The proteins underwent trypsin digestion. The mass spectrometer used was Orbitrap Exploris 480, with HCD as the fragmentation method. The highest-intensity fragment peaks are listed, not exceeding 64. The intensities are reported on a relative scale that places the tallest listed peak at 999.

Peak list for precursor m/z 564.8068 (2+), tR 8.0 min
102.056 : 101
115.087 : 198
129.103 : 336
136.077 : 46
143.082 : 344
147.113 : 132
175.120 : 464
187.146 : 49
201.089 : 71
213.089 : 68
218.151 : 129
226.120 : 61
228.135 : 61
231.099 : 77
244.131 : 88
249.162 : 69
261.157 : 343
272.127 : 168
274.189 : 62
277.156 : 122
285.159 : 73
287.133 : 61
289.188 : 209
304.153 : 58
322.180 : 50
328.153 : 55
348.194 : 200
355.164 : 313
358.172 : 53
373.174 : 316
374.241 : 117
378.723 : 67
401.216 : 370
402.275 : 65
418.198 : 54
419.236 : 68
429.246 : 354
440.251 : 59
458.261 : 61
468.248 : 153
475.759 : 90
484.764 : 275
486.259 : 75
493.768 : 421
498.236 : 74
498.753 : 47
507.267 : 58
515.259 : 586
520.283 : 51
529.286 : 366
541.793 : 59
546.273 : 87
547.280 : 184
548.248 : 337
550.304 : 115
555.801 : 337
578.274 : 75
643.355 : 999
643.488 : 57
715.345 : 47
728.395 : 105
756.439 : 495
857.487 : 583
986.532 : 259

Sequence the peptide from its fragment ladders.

Precursor (2+) at m/z 564.8068: neutral mass 1127.599 Da.

Stepping through the y ions from the C-terminus, beginning from water plus a proton (19.018):
y1 175.120: +156.102 = R
y3 401.216: +226.096 = a gap that may be E + P (this step gives no order)
y4 515.259: +114.043 = N
y5 643.355: +128.096 = K
y6 756.439: +113.084 = L/I
y7 857.487: +101.048 = T
y8 986.532: +129.045 = E
Intact peptide (MH+) less the final y ion: 142.07 = maybe A + A

The b series is read from the N-terminus and starts from a proton (1.007):
b2 143.082: +142.075 = maybe A + A
b3 272.127: +129.045 = E
b4 373.174: +101.047 = T
b5 486.259: +113.085 = L/I
b7 728.395: +242.136 = a gap that may be E + L/I, or K + N (this step gives no order)
From the end of the b ladder to the whole peptide (MH+, less water): 382.20 = a gap that this step does not resolve

Sequence with mass gaps: {142.075}ETLKN{226.096}R. Mass does not tell L from I, so L stands for either.

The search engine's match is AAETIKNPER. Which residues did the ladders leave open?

AA accounts for the 142.075 gap (calc. 142.074).
PE accounts for the 226.096 gap (calc. 226.095).
Calculated mass 1127.593 Da; observed 1127.599 Da.

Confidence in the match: secure, 99%
Assignments: y1 (175.120) | y3 (401.216) | y4 (515.259) | y5 (643.355) | y5^2 (322.180) | y6 (756.439) | y6^2 (378.723) | y7 (857.487) | y7^2 (429.246) | y8 (986.532) | y8^2 (493.768) | y9^2 (529.286) | b2 (143.082) | b3 (272.127) | b4 (373.174) | b5 (486.259) | b7 (728.395) | y2-NH3 (287.133) | y4-NH3 (498.236) | y8-H2O^2 (484.764) | y9-H2O^2 (520.283) | b4-H2O (355.164) | b5-H2O (468.248) | a2 (115.087) | a3 (244.131) | a5 (458.261) | parent-H2O^2 (555.801) | internal AE (201.089) | internal ET-H2O (213.089) | internal ET (231.099) | immonium E (102.056)